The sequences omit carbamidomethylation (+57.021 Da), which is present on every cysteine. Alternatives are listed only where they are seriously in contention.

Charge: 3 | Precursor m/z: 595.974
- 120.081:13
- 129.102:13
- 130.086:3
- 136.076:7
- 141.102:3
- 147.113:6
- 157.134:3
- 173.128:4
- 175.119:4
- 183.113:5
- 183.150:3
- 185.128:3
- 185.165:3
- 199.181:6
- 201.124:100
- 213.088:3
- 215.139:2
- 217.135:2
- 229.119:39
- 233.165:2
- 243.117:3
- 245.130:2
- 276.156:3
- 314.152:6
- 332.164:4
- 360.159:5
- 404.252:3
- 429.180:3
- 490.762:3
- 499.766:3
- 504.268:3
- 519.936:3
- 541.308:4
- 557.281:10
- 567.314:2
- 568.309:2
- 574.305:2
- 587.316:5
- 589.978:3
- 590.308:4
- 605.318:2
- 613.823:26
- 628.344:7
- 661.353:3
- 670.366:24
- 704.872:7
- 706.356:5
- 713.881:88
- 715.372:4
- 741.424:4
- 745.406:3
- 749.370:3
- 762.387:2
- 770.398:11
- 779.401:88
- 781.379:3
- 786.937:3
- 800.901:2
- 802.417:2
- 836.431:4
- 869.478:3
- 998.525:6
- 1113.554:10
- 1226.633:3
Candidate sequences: {"DLMSLIDEQLSHKEK": "near certain"}
Chemical formula: C76H128N20O27S; Calculated mass: 1784.8978 Da; Intensity explained: 79%; Bonds covered: 13 of 14; Order taken from the database: D1-L2
Ions assigned: y(1) +K (147.113), y(2) +E (276.156), y(3) +K (404.252), y(4) +H (541.308), y(5) +S (628.344), y(6) +L (741.424), y(7) +Q (869.478), y(8) +E (998.525), y(8)²⁺ (499.766), y(9) +D (1113.554), y(9)²⁺ (557.281), y(10) +I (1226.633), y(10)²⁺ (613.823), y(11)²⁺ +L (670.366), y(12)²⁺ +S (713.881), y(13)²⁺ +M (779.401), y(13)³⁺ (519.936), b(2) +DL (229.119), b(3) +M (360.159), y(1)-H2O (129.102), y(1)-NH3 (130.086), y(8)-H2O²⁺ (490.762), y(11)-H2O²⁺ (661.353), y(12)-H2O²⁺ (704.872), y(13)-H2O²⁺ (770.398), b(4)-H2O (429.180), a(2) (201.124), a(3) (332.164)

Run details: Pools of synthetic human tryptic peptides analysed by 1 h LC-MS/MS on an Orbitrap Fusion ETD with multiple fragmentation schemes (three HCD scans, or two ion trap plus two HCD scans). Sample conditions: run type: standard. Precursor fragmentation: HCD. Source: synthetic peptides.